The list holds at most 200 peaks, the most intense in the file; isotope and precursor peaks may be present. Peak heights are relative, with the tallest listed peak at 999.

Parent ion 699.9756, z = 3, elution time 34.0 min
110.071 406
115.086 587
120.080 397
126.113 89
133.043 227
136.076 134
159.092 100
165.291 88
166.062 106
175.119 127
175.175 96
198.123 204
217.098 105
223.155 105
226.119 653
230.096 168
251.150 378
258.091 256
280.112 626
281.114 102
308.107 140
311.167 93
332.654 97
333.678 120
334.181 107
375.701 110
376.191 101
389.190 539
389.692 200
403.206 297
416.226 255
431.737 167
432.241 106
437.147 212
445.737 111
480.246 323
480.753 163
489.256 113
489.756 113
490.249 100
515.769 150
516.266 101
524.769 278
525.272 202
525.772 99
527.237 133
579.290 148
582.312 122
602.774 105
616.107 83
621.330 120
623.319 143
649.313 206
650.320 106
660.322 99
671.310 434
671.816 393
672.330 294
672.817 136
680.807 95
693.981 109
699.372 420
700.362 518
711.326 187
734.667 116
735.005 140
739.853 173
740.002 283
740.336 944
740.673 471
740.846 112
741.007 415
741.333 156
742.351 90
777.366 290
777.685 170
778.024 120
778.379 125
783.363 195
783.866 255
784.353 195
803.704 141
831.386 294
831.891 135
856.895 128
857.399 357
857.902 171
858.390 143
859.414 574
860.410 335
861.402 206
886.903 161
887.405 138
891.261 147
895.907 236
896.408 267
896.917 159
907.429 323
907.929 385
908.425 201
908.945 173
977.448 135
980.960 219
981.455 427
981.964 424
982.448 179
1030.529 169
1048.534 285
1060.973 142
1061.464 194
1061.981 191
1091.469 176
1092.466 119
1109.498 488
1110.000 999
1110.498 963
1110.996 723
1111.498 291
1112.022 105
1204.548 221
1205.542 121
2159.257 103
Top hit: C[Carbamidomethyl]FESEQILNEHSC[Carbamidomethyl]FAAR
Confidence in the match: fairly confident
Formula: C88H132N26O30S2
Error: +0.3 ppm
Backbone bonds with an ion: 6 of 16
Neutral mass: 2096.905 Da
Peaks accounted for:
110.07 → imm. H
120.08 → imm. F
133.04 → a1
175.12 → y1
280.11 → a2
281.11 → a2 iso1
308.11 → b2
437.15 → b3
602.77 → y10²⁺
693.98 → prec-H2O³⁺
711.33 → y6
831.39 → y14²⁺
831.89 → y14²⁺ iso1
886.90 → y15-H2O²⁺
887.41 → y15-H2O²⁺ iso1
895.91 → y15²⁺
896.41 → y15²⁺ iso1
896.92 → y15²⁺ iso2
1091.47 → y9
1092.47 → y9 iso1
1204.55 → y10
1205.54 → y10 iso1

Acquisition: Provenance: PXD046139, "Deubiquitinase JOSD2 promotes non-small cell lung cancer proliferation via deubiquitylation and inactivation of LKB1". This one is from Homo sapiens. Proteolytic enzyme: trypsin. How were the spectra acquired? On Q Exactive Plus, using HCD.